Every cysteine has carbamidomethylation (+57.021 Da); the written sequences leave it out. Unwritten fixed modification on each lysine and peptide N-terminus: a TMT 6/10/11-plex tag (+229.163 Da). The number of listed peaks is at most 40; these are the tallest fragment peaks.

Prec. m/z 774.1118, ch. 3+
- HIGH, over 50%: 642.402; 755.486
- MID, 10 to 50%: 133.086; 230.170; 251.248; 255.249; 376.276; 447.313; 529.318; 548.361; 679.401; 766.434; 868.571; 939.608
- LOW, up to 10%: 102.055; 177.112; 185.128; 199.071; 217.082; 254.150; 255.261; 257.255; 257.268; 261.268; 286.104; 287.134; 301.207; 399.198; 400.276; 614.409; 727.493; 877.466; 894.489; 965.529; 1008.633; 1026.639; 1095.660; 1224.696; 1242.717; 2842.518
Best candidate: AVELLLASSEIAQSMTAK (confident, 99%)
Elemental formula: C96[13C]8H180N22[15N]2O32S | Mass error: +0.4 ppm | Bonds covered: 16 of 17 | Protein: 2-amino-3-ketobutyrate coenzyme A ligase, mitochondrial (A0A3Q2C8Y7) | Position in protein: 317-334 | Order taken from the database: S9-E10
Ion assignments: 102.055 = imm(E); 185.128 = int. LA; 199.071 = int. SE-H2O; 217.082 = int. SE; 230.170 = intact tag; 287.134 = int. AQS; 301.207 = b1; 376.276 = y1; 400.276 = b2; 447.313 = y2; 529.318 = b3; 548.361 = y3; 614.409 = a4; 642.402 = b4; 679.401 = y4; 727.493 = a5; 755.486 = b5; 766.434 = y5; 868.571 = b6; 877.466 = y6-NH3; 894.489 = y6; 939.608 = b7; 965.529 = y7; 1008.633 = b8-H2O; 1026.639 = b8; 1095.660 = b9-H2O; 1224.696 = b10-H2O; 1242.717 = b10

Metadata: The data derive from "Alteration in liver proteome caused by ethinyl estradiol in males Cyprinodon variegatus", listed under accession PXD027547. The sample originates from Cyprinodon variegatus. Sample conditions: run type: fraction series; material: liver; sex: male; TMT mix: 5 ethinyl estradiol 100 ng/L pools and 5 solvent control (DMSO) pools; time: 7 days exposure. Digest: trypsin. For these measurements the instrument was LTQ Orbitrap Elite.